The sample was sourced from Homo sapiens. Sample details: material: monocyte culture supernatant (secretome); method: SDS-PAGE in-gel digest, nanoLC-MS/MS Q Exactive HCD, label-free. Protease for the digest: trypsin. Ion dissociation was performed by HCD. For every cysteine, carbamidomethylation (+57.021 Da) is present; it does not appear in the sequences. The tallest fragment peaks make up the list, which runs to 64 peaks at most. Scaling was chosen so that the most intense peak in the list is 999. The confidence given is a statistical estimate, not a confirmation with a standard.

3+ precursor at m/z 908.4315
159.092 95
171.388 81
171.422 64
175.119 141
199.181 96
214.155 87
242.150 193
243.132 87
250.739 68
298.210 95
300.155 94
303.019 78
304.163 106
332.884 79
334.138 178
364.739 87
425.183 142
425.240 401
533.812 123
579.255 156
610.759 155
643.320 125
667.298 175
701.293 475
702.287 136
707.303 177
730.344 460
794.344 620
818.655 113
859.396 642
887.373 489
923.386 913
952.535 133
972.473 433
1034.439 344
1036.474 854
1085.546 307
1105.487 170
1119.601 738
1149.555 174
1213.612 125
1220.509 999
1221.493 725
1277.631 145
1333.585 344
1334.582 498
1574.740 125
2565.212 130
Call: DTHAFEWFADLLQLLESQM[+15.9949]QER
Certainty: 99%
Modified residues: oxidation on M19
Calculated monoisotopic mass: 2722.2697 Da
Intensity explained: 69%
Bond coverage: 16 of 21
Organism: Homo sapiens
Stretches of unproven order: D1-A4, F5-E6, M19-Q20
Fragment assignments: imm. W 159.092 | y1 175.119 | internal LQ-CO 214.155 | internal LQ 242.150 | internal ADL 300.155 | y2 304.163 | internal FAD 334.138 | b4 425.183 | y4 579.255 | b10 2+ 610.759 | y5-CH4SO 643.320 | b11 2+ 667.298 | b6 701.293 | y5 707.303 | y6 794.344 | y7-CH4SO 859.396 | b7 887.373 | y7 923.386 | y8-CH4SO 972.473 | b8 1034.439 | y8 1036.474 | b9 1105.487 | y9 1149.555 | b10 1220.509 | y10 1277.631 | b11 1333.585 | b11 isotope 1334.582 | b13 1574.740